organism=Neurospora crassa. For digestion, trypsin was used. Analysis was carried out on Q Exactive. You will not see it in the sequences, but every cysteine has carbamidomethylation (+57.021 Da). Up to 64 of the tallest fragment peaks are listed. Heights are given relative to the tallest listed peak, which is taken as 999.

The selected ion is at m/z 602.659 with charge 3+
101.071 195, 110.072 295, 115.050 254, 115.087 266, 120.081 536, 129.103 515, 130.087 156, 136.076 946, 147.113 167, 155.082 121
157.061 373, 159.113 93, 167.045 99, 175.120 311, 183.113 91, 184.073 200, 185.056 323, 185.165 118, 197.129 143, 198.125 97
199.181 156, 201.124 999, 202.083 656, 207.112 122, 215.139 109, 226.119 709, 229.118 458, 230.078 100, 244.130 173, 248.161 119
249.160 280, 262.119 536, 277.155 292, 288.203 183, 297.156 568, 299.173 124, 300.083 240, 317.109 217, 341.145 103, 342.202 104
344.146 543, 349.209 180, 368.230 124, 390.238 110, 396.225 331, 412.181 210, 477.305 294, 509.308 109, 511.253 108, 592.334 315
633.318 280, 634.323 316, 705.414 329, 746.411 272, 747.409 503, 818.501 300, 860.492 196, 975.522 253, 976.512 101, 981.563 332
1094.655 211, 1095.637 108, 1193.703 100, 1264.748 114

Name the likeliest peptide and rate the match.
- SNDPQAVIYLIDKTTK - confident, 99%

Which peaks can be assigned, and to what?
{"147.113": "y1+ +K", "248.161": "y2+ +T", "349.209": "y3+ +T", "477.305": "y4+ +K", "592.334": "y5+ +D", "705.414": "y6+ +I", "818.501": "y7+ +L", "981.563": "y8+ +Y", "1094.655": "y9+ +I", "1193.703": "y10+ +V", "1264.748": "y11+ +A", "202.083": "b2+ +SN", "317.109": "b3+ +D", "129.103": "y1-H2O+", "130.087": "y1-NH3+", "184.073": "b2-H2O+", "185.056": "b2-NH3+", "300.083": "b3-NH3+", "297.156": "internal PQA", "299.173": "internal QAV", "341.145": "internal DPQ", "342.202": "internal LID", "390.238": "internal IYL", "396.225": "internal PQAV", "412.181": "internal DPQA", "509.308": "internal PQAVI", "101.071": "imm. Q", "136.076": "imm. Y"}

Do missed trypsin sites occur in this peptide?
1 missed: after K13.

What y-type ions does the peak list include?
y1, y2, y3, y4, y5, y6, y7, y8, y9, y10 and y11.

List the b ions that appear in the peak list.
b2 and b3.